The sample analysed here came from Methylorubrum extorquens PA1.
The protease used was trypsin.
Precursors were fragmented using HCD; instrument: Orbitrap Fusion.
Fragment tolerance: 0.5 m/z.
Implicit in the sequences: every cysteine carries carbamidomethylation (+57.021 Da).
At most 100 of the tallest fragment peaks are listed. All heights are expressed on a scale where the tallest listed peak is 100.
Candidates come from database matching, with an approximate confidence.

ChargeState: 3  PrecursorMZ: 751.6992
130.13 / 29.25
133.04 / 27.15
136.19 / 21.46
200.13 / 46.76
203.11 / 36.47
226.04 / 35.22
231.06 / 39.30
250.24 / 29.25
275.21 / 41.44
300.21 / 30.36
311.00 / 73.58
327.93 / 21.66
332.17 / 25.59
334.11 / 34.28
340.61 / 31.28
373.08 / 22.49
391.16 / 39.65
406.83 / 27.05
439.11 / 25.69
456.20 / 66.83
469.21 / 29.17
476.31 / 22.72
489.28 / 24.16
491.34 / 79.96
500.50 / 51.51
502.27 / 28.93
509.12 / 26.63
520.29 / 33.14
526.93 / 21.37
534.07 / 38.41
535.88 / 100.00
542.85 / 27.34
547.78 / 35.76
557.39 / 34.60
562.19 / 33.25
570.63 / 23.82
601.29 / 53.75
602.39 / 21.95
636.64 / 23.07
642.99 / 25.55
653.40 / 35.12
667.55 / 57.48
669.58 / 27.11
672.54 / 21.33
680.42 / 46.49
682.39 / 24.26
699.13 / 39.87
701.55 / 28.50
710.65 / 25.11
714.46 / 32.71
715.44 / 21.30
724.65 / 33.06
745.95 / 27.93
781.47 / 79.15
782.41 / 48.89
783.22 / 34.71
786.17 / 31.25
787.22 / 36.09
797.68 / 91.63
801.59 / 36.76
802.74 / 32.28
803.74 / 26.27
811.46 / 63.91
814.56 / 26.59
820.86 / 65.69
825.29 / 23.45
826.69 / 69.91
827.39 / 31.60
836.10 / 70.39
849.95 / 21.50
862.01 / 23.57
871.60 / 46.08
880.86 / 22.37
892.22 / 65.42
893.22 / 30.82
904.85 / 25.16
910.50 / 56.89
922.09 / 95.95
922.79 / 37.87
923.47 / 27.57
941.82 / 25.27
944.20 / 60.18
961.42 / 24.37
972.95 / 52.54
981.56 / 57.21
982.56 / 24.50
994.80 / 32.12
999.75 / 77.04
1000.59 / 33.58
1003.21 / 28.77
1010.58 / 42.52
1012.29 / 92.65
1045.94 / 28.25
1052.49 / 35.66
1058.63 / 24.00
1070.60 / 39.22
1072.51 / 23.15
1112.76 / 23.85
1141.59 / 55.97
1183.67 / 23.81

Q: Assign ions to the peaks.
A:
275.21,y3 +GAK
520.29,y6 +SGT
680.42,y7 +C
781.47,y8 +T
910.50,y9 +E
1070.60,y10 +C
535.88,y10^2
1141.59,y11 +A
1012.29,y19^2
332.17,b3 +TET
714.46,b6 +IRI
500.50,b9^2 +PTS
1112.76,b10 +I
1183.67,b11 +A
672.54,b12^2 +C
526.93,y10-18^2
1003.21,y19-18^2
203.11,a2
745.95,precursor-18^3
782.41,y8 13C

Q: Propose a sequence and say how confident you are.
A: TETIRIPTSIACETCSGTGAK
Confidence: 99%
Not ruled out: n/a

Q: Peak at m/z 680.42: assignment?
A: The peak at m/z 680.42 belongs to y7, i.e. the last 7 residues (CSGTGAK), charge 1+.

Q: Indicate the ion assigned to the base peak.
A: It is y10^2 at m/z 535.88: the last 10 residues (CETCSGTGAK), charge 2+.